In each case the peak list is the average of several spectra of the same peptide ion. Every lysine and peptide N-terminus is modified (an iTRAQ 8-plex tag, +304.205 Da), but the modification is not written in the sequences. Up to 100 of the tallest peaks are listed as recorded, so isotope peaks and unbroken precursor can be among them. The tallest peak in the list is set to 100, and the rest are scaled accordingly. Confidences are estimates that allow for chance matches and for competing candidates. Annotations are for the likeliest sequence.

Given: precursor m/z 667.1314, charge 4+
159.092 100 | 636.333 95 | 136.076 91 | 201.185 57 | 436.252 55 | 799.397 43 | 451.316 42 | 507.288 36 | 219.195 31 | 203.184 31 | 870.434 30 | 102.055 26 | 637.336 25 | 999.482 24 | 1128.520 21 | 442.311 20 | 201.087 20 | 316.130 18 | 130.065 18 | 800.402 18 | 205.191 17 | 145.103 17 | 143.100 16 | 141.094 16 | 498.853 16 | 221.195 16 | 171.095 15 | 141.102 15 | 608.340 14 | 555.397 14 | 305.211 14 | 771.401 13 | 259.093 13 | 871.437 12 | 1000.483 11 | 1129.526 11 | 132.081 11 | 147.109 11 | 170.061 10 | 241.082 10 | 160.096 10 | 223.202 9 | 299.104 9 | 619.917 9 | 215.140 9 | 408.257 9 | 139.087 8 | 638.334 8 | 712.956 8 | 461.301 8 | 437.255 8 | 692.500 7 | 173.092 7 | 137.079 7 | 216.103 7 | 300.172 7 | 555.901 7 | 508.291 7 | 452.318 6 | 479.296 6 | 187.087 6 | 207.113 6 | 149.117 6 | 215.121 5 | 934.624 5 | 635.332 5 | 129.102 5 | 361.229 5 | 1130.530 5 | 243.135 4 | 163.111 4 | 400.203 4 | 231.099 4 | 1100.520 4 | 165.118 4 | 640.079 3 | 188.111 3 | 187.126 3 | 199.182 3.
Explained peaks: 451.316 y1, 442.311 y2^2+, 498.853 y3^2+, 555.397 y4^2+, 619.917 y5^2+, 712.956 y6^2+, 508.291 y11^4+, 436.252 b1, 507.288 b2, 636.333 b3, 799.397 b4, 870.434 b5, 999.482 b6, 1128.520 b7, 408.257 a1, 479.296 a2, 608.340 a3, 771.401 a4, 1100.520 a7, 173.092 internal AE-28, 201.087 internal AE, 215.140 internal EL-28, 231.099 internal EE-28, 241.082 internal EE-18, 243.135 internal EL, 259.093 internal EE, 300.172 internal LW, 316.130 internal WE, 102.055 imm E, 136.076 imm Y, 159.092 imm W, 305.211 whole tag, 137.079 imm Y iso1, 160.096 imm W iso1, 437.255 b1 iso1, 452.318 y1 iso1, 555.901 y4^2+ iso1, 637.336 b3 iso1, 638.334 b3 iso2, 800.402 b4 iso1, 871.437 b5 iso1, 1000.483 b6 iso1, 1129.526 b7 iso1, 1130.530 b7 iso2
ID: MAEYAEELWELLKK (0.99)
Calculated mass: 2664.4965 Da | Backbone bonds with an ion: 13 of 13 | Protein's organism: Arabidopsis thaliana

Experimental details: Sampled organism(s): Arabidopsis thaliana. Dissociation method: HCD.